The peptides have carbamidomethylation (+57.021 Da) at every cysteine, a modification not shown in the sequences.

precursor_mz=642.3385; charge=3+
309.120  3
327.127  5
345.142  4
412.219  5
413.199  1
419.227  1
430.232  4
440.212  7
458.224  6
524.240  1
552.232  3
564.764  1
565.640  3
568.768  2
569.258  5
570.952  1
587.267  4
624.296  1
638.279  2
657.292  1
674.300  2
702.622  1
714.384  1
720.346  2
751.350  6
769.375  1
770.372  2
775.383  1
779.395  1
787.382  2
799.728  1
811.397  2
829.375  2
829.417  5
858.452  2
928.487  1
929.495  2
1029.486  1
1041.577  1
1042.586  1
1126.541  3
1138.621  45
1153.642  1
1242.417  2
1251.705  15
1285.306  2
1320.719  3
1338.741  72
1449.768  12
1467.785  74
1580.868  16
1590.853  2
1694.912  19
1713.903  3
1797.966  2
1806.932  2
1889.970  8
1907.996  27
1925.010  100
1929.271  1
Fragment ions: 714.384 y5; 829.417 y6 +D; 928.487 y7 +V; 1041.577 y8 +L; 1138.621 y9 +P; 1251.705 y10 +L; 1338.741 y11 +S; 1467.785 y12 +E; 1580.868 y13 +L; 1694.912 y14 +N; 565.640 y14^3; 345.142 b3 +ETN; 458.224 b4 +L; 587.267 b5 +E; 674.300 b6 +S; 787.382 b7 +L; 811.397 y6-H2O; 1320.719 y11-H2O; 1449.768 y12-H2O; 327.127 b3-H2O; 440.212 b4-H2O; 569.258 b5-H2O; 769.375 b7-H2O; 430.232 a4; 1925.010 p; 1042.586 y8+i
Leading candidate: ETNLESLPLVDTHSK[+86.0368]R 0.85
Elemental formula: C82H137N23O30; Monoisotopic mass: 1923.9902 Da; Backbone bonds with an ion: 10 of 15; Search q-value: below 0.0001; Taxon: Mus musculus; Order taken from the database: E1-T2, T12-R16

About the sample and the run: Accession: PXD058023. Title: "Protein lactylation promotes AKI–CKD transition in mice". The sample was sourced from Mus musculus. Conditions of this sample: material: kidney. Protein cleavage by trypsin. Mass spectrometer used: timsTOF Pro. Peaks come from MaxQuant's processed lists, in which most multiply charged fragments are given as 1+.